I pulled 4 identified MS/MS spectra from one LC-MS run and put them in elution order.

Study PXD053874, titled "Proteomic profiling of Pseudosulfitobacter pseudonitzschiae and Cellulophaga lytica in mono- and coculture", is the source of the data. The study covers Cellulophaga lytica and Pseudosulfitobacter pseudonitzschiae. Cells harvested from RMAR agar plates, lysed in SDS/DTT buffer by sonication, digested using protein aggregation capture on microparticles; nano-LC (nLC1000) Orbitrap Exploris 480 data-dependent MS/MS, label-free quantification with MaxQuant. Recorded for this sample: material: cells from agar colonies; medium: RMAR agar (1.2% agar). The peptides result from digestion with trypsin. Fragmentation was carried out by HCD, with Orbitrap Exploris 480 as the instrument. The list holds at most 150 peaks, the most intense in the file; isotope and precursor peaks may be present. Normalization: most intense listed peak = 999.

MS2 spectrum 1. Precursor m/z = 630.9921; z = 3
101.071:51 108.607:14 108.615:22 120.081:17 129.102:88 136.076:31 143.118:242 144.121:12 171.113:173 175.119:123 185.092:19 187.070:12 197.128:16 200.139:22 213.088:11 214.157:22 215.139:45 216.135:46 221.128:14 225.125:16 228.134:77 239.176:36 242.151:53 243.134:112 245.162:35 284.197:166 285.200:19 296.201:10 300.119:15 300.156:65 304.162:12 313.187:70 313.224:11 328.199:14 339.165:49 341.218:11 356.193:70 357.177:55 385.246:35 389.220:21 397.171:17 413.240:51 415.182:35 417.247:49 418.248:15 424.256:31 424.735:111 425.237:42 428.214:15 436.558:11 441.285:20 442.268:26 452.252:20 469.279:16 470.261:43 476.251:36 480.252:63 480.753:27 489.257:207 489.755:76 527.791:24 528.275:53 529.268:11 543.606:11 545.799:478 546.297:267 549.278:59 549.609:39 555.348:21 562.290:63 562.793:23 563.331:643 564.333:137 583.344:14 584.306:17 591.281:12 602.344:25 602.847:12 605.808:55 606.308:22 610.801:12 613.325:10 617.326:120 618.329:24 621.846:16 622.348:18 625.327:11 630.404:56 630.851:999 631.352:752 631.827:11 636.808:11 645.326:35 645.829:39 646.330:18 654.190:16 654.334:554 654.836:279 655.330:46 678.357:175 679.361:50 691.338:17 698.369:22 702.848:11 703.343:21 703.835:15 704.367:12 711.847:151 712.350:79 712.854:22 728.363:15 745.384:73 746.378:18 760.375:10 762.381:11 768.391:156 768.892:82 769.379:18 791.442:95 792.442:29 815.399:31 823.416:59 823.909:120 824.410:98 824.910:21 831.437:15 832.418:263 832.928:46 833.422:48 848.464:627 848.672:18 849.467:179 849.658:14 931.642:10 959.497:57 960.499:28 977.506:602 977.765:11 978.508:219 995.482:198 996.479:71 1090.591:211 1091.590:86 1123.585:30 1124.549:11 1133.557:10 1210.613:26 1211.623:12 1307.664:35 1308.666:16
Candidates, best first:
#1 GGIQLDPSKYSQAELER [very strong]
Modifications: none; Mass error: +3.3 ppm; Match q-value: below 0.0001; Source protein: Glutamate dehydrogenase (Celly_1161, F0RFP1); Neutral mass: 1889.954 Da
Ion assignments: {"101.071": "imm(Q)", "136.076": "imm(Y)", "175.119": "y1", "200.139": "a3", "228.134": "b3", "300.119": "internal-DPS", "304.162": "y2", "313.187": "internal-PSK", "328.199": "a4", "339.165": "b4-NH3", "356.193": "b4", "357.177": "internal-QLD", "417.247": "y3", "418.248": "y3 M+1", "428.214": "internal-DPSK", "441.285": "a5", "452.252": "b5-NH3", "469.279": "b5", "476.251": "internal-PSKY", "528.275": "y4-H2O", "529.268": "y4-NH3", "562.290": "y9^2+", "562.793": "y9^2+ M+1", "584.306": "b6", "605.808": "y10^2+", "606.308": "y10^2+ M+1", "617.326": "y5", "618.329": "y5 M+1", "645.326": "y11-H2O^2+", "645.829": "y11-H2O^2+ M+1", "646.330": "y11-H2O^2+ M+2", "654.334": "y11^2+", "654.836": "y11^2+ M+1", "691.338": "internal-PSKYSQ", "702.848": "y12-H2O^2+", "711.847": "y12^2+", "712.350": "y12^2+ M+1", "712.854": "y12^2+ M+2", "728.363": "y6-NH3", "745.384": "y6", "768.391": "b8", "823.416": "y14-H2O^2+", "823.909": "y14-NH3^2+", "824.410": "y14-NH3^2+ M+1", "824.910": "y14-NH3^2+ M+2", "832.418": "y7", "833.422": "y7 M+1", "995.482": "y8", "996.479": "y8 M+1", "1123.585": "y9", "1210.613": "y10", "1211.623": "y10 M+1", "1307.664": "y11", "1308.666": "y11 M+1"}
Likely co-fragmented peptide: GIIEGLDPYKR/2 at m/z 630.85, with b2 171.113, b3 284.197, b4 413.240, b5 470.261, y4 563.331, b6 583.344, y5 678.357, b7 698.369, y6 791.442, y7 848.464, y8 977.506, y9 1090.591

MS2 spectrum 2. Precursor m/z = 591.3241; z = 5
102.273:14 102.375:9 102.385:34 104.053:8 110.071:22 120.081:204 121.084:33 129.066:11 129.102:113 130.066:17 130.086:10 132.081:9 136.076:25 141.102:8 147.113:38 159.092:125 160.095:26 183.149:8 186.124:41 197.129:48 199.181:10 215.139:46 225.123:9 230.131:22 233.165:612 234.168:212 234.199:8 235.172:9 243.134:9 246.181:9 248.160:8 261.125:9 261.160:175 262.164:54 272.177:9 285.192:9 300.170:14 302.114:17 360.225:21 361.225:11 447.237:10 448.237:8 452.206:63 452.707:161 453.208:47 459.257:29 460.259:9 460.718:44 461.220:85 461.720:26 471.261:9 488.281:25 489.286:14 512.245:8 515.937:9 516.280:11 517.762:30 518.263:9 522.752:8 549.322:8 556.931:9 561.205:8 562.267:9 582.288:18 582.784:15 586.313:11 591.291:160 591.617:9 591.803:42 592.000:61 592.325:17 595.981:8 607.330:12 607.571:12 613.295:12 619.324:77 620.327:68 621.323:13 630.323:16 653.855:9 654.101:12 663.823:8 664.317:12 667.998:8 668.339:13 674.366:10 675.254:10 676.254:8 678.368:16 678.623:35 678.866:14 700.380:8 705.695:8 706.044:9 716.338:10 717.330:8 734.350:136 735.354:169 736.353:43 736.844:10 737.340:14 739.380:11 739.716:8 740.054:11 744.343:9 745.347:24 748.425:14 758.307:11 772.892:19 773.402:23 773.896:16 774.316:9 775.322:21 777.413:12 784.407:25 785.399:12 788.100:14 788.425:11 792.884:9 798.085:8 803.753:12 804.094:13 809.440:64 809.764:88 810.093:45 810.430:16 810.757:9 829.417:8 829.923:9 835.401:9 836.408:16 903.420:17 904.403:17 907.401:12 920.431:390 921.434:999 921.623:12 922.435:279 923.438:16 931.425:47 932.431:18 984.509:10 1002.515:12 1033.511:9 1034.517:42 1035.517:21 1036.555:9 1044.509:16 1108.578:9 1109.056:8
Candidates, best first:
#1 EIVGKPLTLSEKILYSHLWDGNPNTK [strong]
Modifications: none; Mass error: +2.9 ppm; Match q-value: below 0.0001; Source protein: Aconitate hydratase A (Celly_0466, F0R9H9); Neutral mass: 2951.584 Da
Ion assignments: {"110.071": "imm(H)", "129.102": "y1-H2O", "130.086": "y1-NH3", "136.076": "imm(Y)", "147.113": "y1", "159.092": "imm(W)", "160.095": "imm(W) M+1", "215.139": "a2", "225.123": "b2-H2O", "230.131": "y4^2+", "243.134": "b2", "248.160": "y2", "360.225": "b7-H2O^2+", "459.257": "y4", "460.259": "y4 M+1", "522.752": "y9^2+", "582.288": "y10-H2O^2+", "582.784": "y10-H2O^2+ M+1", "595.981": "y15^3+", "613.295": "y6-NH3", "630.323": "y6", "667.998": "y17^3+", "668.339": "y17^3+ M+1", "705.695": "y18^3+", "716.338": "y12^2+", "739.380": "y19^3+", "739.716": "y19^3+ M+1", "740.054": "y19^3+ M+2", "745.347": "y7", "809.440": "y21^3+", "829.417": "y14^2+", "829.923": "y14^2+ M+1", "931.425": "y8", "932.431": "y8 M+1", "1044.509": "y9", "1108.578": "y19^2+"}
Likely co-fragmented peptide: FIWDMQNVK/2 at m/z 590.80, with y2 246.181, b2 261.160, b3 447.237, y4 488.281, b4 562.267, y5 619.324, y6 734.350, y7 920.431, y8 1033.511

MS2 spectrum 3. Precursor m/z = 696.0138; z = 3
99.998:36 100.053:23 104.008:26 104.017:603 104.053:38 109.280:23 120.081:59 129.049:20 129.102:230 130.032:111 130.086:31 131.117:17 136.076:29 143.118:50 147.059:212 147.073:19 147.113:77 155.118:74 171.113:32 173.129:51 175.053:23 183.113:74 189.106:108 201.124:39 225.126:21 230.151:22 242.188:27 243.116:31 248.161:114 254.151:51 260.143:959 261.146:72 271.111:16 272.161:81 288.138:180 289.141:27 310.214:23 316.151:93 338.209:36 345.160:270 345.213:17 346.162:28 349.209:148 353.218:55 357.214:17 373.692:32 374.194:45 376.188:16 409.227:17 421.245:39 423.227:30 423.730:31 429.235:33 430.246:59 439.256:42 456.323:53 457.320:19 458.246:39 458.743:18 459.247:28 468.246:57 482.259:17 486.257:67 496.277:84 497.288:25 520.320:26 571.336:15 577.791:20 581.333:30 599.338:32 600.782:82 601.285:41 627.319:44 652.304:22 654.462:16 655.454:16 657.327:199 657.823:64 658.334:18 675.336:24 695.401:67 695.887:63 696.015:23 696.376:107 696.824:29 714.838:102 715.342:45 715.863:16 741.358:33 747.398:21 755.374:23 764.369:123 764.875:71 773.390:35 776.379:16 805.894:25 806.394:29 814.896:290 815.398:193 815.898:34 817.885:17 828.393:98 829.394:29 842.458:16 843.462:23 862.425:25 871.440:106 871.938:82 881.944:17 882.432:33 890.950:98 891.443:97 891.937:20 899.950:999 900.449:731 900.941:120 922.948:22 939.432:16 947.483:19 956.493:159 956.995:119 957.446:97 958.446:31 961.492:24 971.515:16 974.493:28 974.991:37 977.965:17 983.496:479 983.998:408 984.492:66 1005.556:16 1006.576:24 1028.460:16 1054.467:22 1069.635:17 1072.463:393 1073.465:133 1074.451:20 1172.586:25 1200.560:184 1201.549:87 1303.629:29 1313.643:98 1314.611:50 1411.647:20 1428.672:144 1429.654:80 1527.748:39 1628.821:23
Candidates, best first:
#1 C[+71.0371]LGLTVDLKDESNMFTTK [strong]
Source protein: Secreted protein (Celly_2131, F0REX7); Neutral mass: 2085.020 Da
Ion assignments: {"104.053": "imm(M)", "120.081": "imm(F)", "129.102": "y1-H2O", "130.086": "y1-NH3", "143.118": "internal-LG-CO", "147.059": "a1", "147.113": "y1", "171.113": "internal-LG", "173.129": "internal-TV-CO", "183.113": "internal-TV-H2O", "201.124": "internal-TV", "230.151": "y2-H2O", "242.188": "internal-LK", "248.161": "y2", "254.151": "internal-GLT-H2O", "260.143": "a2", "261.146": "a2 M+1", "272.161": "internal-GLT", "288.138": "b2", "289.141": "b2 M+1", "316.151": "internal-TVD", "345.160": "b3", "346.162": "b3 M+1", "349.209": "y3", "357.214": "internal-DLK", "429.235": "internal-LTVD", "430.246": "a4", "458.246": "b4", "486.257": "internal-LKDE", "496.277": "y4", "600.782": "y10^2+", "601.285": "y10^2+ M+1", "627.319": "y5", "657.327": "y11^2+", "657.823": "y11^2+ M+1", "696.015": "prec^3+", "714.838": "y12^2+", "715.342": "y12^2+ M+1", "741.358": "y6", "755.374": "b7-H2O", "764.369": "y13^2+", "764.875": "y13^2+ M+1", "773.390": "b7", "805.894": "y14-H2O^2+", "806.394": "y14-H2O^2+ M+1", "814.896": "y14^2+", "815.398": "y14^2+ M+1", "815.898": "y14^2+ M+2", "828.393": "y7", "829.394": "y7 M+1", "871.440": "y15^2+", "871.938": "y15^2+ M+1", "890.950": "y16-H2O^2+", "891.443": "y16-H2O^2+ M+1", "891.937": "y16-H2O^2+ M+2", "899.950": "y16^2+", "900.449": "y16^2+ M+1", "939.432": "y8-H2O", "947.483": "y17-H2O^2+", "956.493": "y17^2+", "956.995": "y17^2+ M+1", "1072.463": "y9", "1073.465": "y9 M+1", "1200.560": "y10", "1313.643": "y11", "1411.647": "y12-NH3", "1428.672": "y12", "1527.748": "y13"}

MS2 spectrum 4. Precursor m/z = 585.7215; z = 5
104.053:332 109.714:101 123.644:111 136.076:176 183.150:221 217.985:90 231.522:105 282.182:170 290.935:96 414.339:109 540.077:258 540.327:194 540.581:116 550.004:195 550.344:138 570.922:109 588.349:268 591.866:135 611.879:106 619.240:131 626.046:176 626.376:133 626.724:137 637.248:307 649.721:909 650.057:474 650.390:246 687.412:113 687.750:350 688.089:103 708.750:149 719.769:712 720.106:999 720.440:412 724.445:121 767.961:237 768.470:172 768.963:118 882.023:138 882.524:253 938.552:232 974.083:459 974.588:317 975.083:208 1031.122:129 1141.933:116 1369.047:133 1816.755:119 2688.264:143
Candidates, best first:
#1 ETENYMPLALDISHKILQELAALRR [strong]
Modifications: none; Mass error: +4.2 ppm; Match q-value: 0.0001; Source protein: S-adenosylmethionine synthase (metK, F0RD84); Neutral mass: 2923.571 Da
Ion assignments: {"104.053": "imm(M)", "136.076": "imm(Y)", "282.182": "internal-PLA", "550.004": "y14^3+", "550.344": "y14^3+ M+1", "588.349": "y15^3+", "591.866": "y10^2+", "619.240": "b5-H2O", "626.046": "y16^3+", "626.376": "y16^3+ M+1", "637.248": "b5", "649.721": "y17^3+", "650.057": "y17^3+ M+1", "650.390": "y17^3+ M+2", "687.412": "y18^3+", "719.769": "y19^3+", "720.106": "y19^3+ M+1", "720.440": "y19^3+ M+2", "724.445": "y12^2+", "767.961": "y13^2+", "882.023": "y15^2+", "882.524": "y15^2+ M+1", "938.552": "y16^2+", "974.083": "y17^2+", "974.588": "y17^2+ M+1", "975.083": "y17^2+ M+2"}